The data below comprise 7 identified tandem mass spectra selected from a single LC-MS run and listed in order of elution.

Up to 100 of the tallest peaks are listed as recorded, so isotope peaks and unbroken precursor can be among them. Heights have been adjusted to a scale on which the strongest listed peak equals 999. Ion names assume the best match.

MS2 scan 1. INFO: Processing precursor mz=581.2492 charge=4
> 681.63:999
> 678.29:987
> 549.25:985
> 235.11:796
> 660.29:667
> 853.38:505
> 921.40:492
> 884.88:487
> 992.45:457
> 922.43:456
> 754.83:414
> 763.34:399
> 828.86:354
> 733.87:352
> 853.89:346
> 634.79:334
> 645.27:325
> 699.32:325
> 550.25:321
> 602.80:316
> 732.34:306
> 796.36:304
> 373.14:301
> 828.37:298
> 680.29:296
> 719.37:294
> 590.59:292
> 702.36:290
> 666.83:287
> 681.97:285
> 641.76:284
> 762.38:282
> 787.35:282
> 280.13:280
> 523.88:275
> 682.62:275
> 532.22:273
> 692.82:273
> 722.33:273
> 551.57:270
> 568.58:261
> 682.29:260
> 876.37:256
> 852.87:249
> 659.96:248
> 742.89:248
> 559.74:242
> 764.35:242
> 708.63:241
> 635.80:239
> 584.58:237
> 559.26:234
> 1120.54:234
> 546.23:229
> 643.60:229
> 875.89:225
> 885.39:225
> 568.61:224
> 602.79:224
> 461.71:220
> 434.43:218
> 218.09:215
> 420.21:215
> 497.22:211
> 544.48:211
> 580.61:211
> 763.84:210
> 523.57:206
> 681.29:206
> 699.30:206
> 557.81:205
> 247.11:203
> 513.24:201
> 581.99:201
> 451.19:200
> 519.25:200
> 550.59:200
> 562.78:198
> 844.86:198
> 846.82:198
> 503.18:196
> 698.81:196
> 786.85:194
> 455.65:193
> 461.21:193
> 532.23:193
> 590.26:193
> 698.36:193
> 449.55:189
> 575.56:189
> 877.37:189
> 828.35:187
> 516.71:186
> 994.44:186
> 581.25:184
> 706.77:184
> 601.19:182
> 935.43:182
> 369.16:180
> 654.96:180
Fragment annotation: {"420.21": "y3", "549.25": "y4", "678.29": "y5", "921.40": "y7", "461.21": "y7^2", "992.45": "y8", "1120.54": "y9", "698.81": "y11^2", "763.34": "y12^2", "884.88": "y14^2", "590.26": "y14^3", "532.22": "y4-NH3", "660.29": "y5-H2O", "754.83": "y12-NH3^2", "852.87": "y14-CH4SO^2", "876.37": "y14-NH3^2", "235.11": "a2", "461.71": "y7^2 isotope", "550.25": "y4 isotope", "590.59": "y14^3 isotope", "763.84": "y12^2 isotope", "764.35": "y12^2 2nd isotope", "853.38": "y14-CH4SO^2 isotope", "853.89": "y14-CH4SO^2 2nd isotope", "885.39": "y14^2 isotope"}
Best match: DFQYNEEEM(ox)KADKEEMNR, probability 0.99
Calculated mass: 2320.9576 Da; Explained intensity: 34%; Cleavages seen: 9 of 17; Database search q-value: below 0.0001; Protein: V-type proton ATPase subunit C 1 (ATP6V1C1, P21283)

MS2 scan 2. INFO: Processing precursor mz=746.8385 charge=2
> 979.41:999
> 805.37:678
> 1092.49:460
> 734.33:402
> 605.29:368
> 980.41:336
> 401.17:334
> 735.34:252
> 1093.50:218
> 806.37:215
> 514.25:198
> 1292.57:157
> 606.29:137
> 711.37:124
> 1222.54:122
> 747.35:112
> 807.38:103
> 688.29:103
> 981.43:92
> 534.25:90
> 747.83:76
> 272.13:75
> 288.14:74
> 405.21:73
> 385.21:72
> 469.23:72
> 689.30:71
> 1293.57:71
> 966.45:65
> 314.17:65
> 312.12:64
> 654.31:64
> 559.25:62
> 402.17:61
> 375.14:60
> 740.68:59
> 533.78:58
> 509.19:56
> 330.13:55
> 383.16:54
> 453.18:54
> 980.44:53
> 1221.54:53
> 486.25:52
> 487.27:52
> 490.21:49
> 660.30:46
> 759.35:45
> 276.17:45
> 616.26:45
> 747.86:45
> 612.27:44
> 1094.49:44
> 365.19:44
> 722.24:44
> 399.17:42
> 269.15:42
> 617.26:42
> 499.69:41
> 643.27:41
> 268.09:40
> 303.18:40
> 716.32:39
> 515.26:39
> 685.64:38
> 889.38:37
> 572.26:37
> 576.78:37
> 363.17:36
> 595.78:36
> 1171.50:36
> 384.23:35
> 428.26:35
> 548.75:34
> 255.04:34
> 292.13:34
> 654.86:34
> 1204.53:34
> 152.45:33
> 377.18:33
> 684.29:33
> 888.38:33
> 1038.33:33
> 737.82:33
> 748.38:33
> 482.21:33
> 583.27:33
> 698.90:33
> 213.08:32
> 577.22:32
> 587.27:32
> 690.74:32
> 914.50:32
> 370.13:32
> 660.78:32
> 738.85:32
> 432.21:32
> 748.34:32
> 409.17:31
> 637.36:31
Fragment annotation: {"276.17": "y2", "405.21": "y3", "534.25": "y4", "605.29": "y5", "734.33": "y6", "805.37": "y7", "979.41": "y8", "490.21": "y8^2", "1092.49": "y9", "1221.54": "y10", "1292.57": "y11", "272.13": "b3", "401.17": "b4", "514.25": "b5", "688.29": "b6", "888.38": "b8", "587.27": "y5-H2O", "716.32": "y6-H2O", "1204.53": "y10-NH3", "383.16": "b4-H2O", "486.25": "a5", "660.30": "a6", "737.82": "prec-H2O^2", "288.14": "internal-LC(pam)", "312.12": "internal-EAE-H2O", "314.17": "internal-AEL", "330.13": "internal-EAE", "375.14": "internal-C(pam)AE", "402.17": "b4 isotope", "515.26": "b5 isotope", "606.29": "y5 isotope", "689.30": "b6 isotope", "806.37": "y7 isotope", "807.38": "y7 2nd isotope", "889.38": "b8 isotope", "980.41": "y8 isotope", "1093.50": "y9 isotope", "1293.57": "y11 isotope"}
Best match: AEAELC(pam)AEAEETR, probability 0.99
Calculated mass: 1491.6511 Da; Explained intensity: 66%; Cleavages seen: 10 of 12; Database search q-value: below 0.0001; Protein: Myosin-14 (MYH14, Q7Z406)

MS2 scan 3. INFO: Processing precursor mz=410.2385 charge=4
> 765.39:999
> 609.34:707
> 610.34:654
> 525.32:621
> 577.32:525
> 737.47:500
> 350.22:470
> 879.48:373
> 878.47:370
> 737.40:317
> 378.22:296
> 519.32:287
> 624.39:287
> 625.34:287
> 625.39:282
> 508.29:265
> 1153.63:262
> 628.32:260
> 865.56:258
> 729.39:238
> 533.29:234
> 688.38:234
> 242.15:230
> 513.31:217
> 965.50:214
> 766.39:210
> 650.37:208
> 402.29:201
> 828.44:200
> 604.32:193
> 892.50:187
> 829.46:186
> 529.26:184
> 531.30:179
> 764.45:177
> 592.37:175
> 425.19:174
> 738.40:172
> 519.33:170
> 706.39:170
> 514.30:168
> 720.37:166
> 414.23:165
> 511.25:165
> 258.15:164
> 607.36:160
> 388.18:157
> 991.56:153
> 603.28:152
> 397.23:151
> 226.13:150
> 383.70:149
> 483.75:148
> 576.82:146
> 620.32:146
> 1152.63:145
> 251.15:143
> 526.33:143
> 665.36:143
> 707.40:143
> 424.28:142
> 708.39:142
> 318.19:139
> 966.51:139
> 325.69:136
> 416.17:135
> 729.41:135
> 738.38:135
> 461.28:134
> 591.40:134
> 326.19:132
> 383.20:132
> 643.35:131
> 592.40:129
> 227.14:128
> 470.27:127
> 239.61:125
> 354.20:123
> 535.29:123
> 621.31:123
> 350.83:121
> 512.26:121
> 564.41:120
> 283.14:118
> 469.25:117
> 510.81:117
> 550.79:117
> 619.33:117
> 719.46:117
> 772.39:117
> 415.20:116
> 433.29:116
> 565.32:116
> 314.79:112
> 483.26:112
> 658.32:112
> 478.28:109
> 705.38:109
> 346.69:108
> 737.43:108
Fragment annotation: {"525.32": "y4", "624.39": "y5", "737.47": "y6", "865.56": "y7", "433.29": "y7^2", "519.32": "y9^2", "1152.63": "y10", "576.82": "y10^2", "258.15": "y2-NH3", "508.29": "y4-NH3", "607.36": "y5-NH3", "510.81": "y9-NH3^2", "737.40": "b14-H2O^2", "526.33": "y4 isotope"}
Best match: SVVSLDGDKLVHIQK, probability 0.90
Calculated mass: 1636.9148 Da; Explained intensity: 17%; Cleavages seen: 6 of 14; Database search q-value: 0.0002; Protein: Fatty acid-binding protein, brain (FABP7, O15540)

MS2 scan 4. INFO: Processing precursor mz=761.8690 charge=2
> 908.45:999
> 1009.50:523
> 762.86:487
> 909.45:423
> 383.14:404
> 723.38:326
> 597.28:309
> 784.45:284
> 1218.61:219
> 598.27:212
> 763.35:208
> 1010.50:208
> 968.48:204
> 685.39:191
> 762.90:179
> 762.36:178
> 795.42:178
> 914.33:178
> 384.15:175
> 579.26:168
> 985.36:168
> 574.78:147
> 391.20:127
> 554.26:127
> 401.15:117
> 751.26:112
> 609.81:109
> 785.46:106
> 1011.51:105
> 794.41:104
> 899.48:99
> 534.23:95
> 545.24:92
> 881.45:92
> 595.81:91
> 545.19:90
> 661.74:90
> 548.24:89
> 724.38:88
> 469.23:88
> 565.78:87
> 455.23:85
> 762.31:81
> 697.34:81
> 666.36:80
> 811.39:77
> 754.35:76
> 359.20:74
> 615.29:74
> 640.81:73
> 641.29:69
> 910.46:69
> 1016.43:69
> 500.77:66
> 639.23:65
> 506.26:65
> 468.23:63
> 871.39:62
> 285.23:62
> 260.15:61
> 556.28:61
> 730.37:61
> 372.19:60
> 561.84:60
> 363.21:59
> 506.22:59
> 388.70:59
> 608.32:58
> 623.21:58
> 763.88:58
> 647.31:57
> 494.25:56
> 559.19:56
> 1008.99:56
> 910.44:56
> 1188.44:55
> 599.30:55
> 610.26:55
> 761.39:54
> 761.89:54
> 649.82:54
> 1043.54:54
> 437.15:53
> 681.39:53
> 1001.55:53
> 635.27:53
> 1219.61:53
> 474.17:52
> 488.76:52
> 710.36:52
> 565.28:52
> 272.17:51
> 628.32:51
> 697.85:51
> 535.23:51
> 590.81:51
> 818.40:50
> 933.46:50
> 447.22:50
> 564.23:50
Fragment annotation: {"554.26": "y4", "811.39": "y7", "908.45": "y8", "1009.50": "y9", "697.34": "y12^2", "401.15": "b3", "615.29": "b5", "383.14": "b3-H2O", "597.28": "b5-H2O", "384.15": "b3-H2O isotope", "697.85": "y12^2 isotope", "909.45": "y8 isotope", "910.46": "y8 2nd isotope", "1010.50": "y9 isotope", "1011.51": "y9 2nd isotope"}
Best match: EPC(pam)ITPSGITYDR, probability 0.99
Calculated mass: 1521.7133 Da; Explained intensity: 32%; Cleavages seen: 6 of 12; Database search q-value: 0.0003; Protein: E3 ubiquitin-protein ligase CHIP (STUB1, Q9UNE7)
Probable second peptide in the scan: SKLEQVVDTM(ox)ALSS [z=2] - b6 685.39, b7 784.45, b8 899.48, b11 1218.61

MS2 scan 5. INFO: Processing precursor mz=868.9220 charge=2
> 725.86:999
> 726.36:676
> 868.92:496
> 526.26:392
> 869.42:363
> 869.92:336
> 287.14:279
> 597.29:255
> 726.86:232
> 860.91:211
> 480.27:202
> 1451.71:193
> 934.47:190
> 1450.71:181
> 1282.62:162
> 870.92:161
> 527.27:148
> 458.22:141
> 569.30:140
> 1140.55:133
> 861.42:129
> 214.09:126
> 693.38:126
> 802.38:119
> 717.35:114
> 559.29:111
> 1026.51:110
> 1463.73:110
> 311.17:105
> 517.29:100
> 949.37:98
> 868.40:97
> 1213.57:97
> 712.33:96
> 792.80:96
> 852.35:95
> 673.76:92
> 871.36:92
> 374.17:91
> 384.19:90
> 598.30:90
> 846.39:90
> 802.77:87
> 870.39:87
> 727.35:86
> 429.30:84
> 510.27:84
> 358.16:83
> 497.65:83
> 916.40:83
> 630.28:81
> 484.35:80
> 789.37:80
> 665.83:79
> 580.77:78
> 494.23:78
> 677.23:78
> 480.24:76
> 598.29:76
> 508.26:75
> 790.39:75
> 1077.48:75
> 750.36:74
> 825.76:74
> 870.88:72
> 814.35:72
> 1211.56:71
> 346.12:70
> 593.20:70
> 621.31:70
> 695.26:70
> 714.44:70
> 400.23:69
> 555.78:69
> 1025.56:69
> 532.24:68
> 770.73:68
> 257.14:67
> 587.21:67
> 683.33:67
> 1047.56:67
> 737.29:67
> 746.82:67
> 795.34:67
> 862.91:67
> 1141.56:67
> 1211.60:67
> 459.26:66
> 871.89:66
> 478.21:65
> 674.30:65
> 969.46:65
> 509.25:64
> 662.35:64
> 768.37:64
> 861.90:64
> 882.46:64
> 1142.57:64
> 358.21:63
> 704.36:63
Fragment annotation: {"480.27": "y4", "693.38": "y6", "1140.55": "y10", "1211.60": "y11", "1282.62": "y12", "1450.71": "y14", "725.86": "y14^2", "287.14": "b4", "384.19": "b5", "526.26": "b7", "597.29": "b8", "712.33": "b9", "717.35": "y14-NH3^2", "508.26": "b7-H2O", "868.92": "prec^2", "527.27": "b7 isotope", "598.30": "b8 isotope", "726.36": "y14^2 isotope", "726.86": "y14^2 2nd isotope", "869.42": "prec^2 isotope", "1141.56": "y10 isotope", "1142.57": "y10 2nd isotope", "1451.71": "y14 isotope"}
Best match: ASGAPAAADGFQNVFTGR, probability 0.90
Calculated mass: 1735.8278 Da; Explained intensity: 45%; Cleavages seen: 8 of 17; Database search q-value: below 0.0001; Protein: Formin-2 (FMN2, Q9NZ56)

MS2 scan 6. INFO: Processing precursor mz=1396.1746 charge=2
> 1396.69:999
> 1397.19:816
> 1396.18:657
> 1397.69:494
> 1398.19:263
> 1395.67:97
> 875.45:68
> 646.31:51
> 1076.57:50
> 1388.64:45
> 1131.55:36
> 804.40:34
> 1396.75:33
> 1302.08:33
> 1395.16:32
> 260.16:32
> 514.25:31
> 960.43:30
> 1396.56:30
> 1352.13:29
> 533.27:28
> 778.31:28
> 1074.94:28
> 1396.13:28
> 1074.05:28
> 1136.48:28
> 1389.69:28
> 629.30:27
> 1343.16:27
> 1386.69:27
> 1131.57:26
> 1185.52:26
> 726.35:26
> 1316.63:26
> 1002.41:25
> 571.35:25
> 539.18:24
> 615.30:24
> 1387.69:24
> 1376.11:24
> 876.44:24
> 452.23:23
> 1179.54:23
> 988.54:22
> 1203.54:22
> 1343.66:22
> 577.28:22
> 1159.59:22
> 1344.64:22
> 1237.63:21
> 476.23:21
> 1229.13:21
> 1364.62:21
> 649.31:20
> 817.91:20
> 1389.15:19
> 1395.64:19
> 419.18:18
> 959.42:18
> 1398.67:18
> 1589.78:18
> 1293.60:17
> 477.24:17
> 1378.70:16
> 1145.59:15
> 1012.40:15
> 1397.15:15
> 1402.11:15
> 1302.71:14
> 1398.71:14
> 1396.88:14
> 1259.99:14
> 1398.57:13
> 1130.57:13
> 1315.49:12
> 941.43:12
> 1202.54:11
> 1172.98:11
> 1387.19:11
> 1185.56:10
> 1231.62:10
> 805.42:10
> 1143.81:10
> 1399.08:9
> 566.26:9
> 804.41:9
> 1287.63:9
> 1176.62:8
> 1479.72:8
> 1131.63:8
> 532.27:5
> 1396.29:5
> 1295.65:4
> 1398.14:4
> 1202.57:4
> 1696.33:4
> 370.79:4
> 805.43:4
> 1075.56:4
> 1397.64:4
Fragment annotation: {"476.23": "y4", "577.28": "y5", "804.41": "y7", "875.45": "y8", "988.54": "y9", "1075.56": "y10", "1302.71": "y12", "1130.57": "y21^2", "1237.63": "y23^2", "419.18": "b4", "532.27": "b5", "646.31": "b6", "959.42": "b9", "1202.57": "b12", "1229.13": "y23-NH3^2", "514.25": "b5-H2O", "726.35": "b7-NH3", "941.43": "b9-H2O", "1185.52": "b12-NH3"}
Best match: TSETINPTDGSVIC(pam)QVSLAQVTDVDK, probability 0.90
Calculated mass: 2790.3593 Da; Explained intensity: 8%; Cleavages seen: 13 of 25; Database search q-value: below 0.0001; Protein: Cytosolic 10-formyltetrahydrofolate dehydrogenase (ALDH1L1, O75891)

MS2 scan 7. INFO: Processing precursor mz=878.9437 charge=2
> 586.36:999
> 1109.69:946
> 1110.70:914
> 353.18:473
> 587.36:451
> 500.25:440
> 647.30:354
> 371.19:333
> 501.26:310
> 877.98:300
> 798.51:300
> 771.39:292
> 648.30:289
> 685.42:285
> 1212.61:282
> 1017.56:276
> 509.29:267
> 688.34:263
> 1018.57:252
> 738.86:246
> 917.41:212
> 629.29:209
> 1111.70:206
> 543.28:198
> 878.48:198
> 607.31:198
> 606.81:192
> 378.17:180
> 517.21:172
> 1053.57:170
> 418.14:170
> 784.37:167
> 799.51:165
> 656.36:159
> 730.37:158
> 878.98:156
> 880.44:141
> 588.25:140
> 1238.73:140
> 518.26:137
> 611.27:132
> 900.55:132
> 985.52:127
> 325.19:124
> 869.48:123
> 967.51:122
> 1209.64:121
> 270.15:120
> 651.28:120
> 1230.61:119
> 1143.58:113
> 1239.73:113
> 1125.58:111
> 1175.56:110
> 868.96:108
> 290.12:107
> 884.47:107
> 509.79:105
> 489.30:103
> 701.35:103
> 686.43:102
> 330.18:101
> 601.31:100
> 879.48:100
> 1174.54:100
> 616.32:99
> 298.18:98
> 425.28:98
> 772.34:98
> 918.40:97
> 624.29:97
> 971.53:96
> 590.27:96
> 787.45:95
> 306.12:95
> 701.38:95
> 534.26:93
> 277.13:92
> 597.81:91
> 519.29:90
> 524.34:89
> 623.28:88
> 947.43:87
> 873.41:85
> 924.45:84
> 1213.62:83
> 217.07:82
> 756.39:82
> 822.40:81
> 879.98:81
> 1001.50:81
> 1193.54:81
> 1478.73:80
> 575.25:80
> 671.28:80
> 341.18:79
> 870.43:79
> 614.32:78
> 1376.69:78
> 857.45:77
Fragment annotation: {"772.34": "y7", "873.41": "y8", "543.28": "b6", "656.36": "b7", "771.39": "b8", "884.47": "b9", "985.52": "b10", "1143.58": "b12", "1230.61": "b13", "967.51": "b10-H2O", "1125.58": "b12-H2O", "1212.61": "b13-H2O", "870.43": "prec-NH3^2", "1213.62": "b13-H2O isotope"}
Best match: LGISGDIDLTSASYTMI, probability 0.90
Calculated mass: 1755.8601 Da; Explained intensity: 11%; Cleavages seen: 7 of 16; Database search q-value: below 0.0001; Protein: Galectin-3 (LGALS3, P17931)

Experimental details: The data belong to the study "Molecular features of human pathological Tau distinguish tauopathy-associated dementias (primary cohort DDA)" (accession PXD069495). The sample originates from Homo sapiens. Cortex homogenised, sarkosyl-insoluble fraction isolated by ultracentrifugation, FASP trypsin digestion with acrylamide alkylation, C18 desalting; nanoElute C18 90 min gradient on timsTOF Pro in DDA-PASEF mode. Sample details: material: cerebral cortex; clinical group: Alzheimer disease; extract: sarkosyl-insoluble fraction. Proteins were cut into peptides with trypsin. What were the spectra measured on? timsTOF Pro.